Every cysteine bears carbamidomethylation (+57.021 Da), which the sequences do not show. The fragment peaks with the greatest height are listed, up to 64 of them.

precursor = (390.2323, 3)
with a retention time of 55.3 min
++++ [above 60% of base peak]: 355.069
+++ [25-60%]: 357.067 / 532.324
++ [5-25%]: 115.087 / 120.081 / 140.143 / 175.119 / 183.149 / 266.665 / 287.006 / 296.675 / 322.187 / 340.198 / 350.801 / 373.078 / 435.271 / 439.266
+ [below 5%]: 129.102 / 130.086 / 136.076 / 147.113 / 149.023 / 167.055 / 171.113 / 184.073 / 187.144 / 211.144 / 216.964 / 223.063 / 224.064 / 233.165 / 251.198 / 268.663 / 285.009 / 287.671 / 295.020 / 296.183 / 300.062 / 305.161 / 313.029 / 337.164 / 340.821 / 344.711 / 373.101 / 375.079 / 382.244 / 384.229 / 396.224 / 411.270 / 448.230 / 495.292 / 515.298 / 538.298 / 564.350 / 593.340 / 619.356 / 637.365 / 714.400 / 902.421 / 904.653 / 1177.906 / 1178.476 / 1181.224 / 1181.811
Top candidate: PK[GG]VPTPLFR
Reliability: 0.99
Elemental formula: C55H89N15O13
Monoisotopic mass: 1167.6764 Da
Error: -1.2 ppm
Explained intensity: 32%
Cleavages seen: 7 of 8
Protein match: NADH-ubiquinone reductase complex 1 MLRQ subunit (A0A0F7SXT2)
Protein positions: 2-10
Protein's organism: Phaffia rhodozyma
Peak annotations: 120.081 F immonium, 175.119 y1, 266.665 y4++, 268.663 b4++, 305.161 y2-NH3, 322.187 y2, 340.198 b2, 384.229 p-H2O+++, 411.270 a3, 435.271 y3, 439.266 b3, 515.298 y4-NH3, 532.324 y4, 619.356 b5-H2O, 637.365 b5

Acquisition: Source organism: Phaffia rhodozyma. Sample conditions: strain: CBS 6938; material: cells; time: 12 h culture; extract: K-ε-GG ubiquitin remnant peptide enrichment. Proteins were digested with trypsin. These are HCD spectra acquired on Q Exactive HF-X.